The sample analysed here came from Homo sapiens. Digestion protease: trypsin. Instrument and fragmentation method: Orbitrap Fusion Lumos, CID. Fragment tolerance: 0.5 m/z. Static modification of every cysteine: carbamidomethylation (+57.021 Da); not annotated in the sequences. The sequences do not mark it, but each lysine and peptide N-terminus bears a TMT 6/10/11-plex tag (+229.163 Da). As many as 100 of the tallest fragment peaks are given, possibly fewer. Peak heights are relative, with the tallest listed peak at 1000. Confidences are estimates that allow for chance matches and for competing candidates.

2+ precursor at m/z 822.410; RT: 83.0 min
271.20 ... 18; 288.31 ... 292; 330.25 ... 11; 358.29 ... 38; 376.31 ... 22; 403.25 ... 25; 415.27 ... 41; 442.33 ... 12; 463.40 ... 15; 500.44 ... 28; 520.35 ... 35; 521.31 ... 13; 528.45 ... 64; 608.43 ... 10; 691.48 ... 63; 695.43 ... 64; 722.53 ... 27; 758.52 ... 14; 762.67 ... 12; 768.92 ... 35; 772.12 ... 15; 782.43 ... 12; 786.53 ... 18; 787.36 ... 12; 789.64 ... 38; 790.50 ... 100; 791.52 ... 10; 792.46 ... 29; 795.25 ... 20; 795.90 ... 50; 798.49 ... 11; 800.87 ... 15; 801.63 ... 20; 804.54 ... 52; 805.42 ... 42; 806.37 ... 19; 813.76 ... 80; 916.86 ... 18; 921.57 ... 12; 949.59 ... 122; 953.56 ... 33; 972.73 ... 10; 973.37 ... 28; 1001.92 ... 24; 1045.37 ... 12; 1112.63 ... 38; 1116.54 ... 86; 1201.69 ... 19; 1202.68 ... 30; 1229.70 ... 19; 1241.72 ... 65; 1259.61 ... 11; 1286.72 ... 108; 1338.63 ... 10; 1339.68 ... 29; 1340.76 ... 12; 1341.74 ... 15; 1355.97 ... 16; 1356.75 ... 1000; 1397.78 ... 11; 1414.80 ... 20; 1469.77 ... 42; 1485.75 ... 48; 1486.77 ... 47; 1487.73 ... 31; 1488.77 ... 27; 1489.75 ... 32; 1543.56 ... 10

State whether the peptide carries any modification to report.
No, none to report.

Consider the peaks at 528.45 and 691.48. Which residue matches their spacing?
Observed 163.03, residue mass 163.06, matched to tyrosine (Y).

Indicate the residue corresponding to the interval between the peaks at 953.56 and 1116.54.
The residue mass of tyrosine (Y) is 163.06, which matches the gap of 162.98.

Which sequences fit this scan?
QGIYEEYEDIR, 0.99

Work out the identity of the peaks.
288.31: y2; 403.25: y3; 695.43: y5; 953.56: y7; 1116.54: y8; 1286.72: y10; 358.29: b1; 415.27: b2; 528.45: b3; 691.48: b4; 949.59: b6; 1112.63: b7; 1241.72: b8; 1356.75: b9; 1469.77: b10; 1339.68: b9-NH3; 500.44: a3; 792.46: a5; 1340.76: b9-NH3 M+1

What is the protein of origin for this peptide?
Tyrosine-protein phosphatase non-receptor type 9 (PTPN9, P43378), residues 301 to 311.

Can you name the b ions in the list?
b1, b2, b3, b4, b6, b7, b8, b9 and b10.